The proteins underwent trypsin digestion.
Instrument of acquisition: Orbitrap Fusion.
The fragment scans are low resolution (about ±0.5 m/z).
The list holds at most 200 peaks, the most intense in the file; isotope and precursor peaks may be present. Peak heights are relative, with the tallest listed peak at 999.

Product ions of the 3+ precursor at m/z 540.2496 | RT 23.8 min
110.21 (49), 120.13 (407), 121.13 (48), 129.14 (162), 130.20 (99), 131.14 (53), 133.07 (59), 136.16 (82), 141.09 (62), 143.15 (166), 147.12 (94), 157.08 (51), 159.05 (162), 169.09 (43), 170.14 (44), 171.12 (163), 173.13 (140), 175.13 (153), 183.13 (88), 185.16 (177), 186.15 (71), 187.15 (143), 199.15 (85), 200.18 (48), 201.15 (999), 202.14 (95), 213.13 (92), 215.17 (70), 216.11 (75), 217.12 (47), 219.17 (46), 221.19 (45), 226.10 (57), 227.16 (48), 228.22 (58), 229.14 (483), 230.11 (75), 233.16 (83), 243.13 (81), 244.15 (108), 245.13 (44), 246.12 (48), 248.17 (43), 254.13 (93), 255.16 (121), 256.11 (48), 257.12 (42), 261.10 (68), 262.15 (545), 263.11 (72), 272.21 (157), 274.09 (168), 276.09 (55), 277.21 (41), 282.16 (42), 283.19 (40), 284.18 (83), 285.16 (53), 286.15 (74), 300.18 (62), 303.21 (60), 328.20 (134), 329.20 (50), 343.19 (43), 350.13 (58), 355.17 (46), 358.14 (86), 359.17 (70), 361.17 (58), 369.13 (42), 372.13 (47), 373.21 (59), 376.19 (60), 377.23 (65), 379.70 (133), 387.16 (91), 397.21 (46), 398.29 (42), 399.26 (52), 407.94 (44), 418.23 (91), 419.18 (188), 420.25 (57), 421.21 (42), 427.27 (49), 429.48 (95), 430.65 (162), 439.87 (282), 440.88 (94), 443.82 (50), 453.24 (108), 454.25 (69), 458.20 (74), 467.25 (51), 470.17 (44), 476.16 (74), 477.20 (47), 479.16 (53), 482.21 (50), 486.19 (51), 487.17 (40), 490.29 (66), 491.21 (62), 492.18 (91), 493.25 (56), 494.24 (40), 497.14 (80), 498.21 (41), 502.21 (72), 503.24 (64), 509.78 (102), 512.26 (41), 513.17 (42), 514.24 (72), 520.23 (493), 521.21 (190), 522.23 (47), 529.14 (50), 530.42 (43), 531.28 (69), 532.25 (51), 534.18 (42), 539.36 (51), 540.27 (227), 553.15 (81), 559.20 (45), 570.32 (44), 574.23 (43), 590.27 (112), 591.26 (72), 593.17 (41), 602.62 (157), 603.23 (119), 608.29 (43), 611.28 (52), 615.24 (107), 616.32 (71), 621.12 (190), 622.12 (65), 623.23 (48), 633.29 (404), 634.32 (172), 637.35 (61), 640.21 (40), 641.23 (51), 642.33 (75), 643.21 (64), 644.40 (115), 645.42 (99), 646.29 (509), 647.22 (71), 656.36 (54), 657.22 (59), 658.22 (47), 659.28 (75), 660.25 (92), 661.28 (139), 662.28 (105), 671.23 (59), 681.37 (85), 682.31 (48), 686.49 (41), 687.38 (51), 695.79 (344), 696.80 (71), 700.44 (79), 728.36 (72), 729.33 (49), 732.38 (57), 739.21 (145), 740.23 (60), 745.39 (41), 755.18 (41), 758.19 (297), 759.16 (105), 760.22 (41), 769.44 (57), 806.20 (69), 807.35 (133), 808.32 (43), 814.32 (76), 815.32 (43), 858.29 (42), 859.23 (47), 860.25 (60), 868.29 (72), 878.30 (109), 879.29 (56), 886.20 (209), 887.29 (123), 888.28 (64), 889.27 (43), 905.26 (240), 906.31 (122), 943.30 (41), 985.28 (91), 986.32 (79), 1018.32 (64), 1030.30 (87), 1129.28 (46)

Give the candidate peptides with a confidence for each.
DLVSGELFHEDDSR (high)

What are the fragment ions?
F immonium 120.13 | y1 175.13 | a2 201.15 | b2 229.14 | y2 262.15 | b3 328.20 | b7^2 358.14 | y6^2 379.70 | a4 387.16 | y7^2 453.24 | y4 492.18 | y8^2 509.78 | y10^2 602.62 | y5 621.12 | y5 M+1 622.12 | y11^2 646.29 | y12^2 695.79 | y6 758.19 | y6 M+1 759.16 | y7 905.26 | y7 M+1 906.31 | y8 1018.32

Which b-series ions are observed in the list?
b2, b3 and b7.

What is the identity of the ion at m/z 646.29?
At m/z 646.29: y11^2, corresponding to the last 11 residues (SGELFHEDDSR), charge 2+.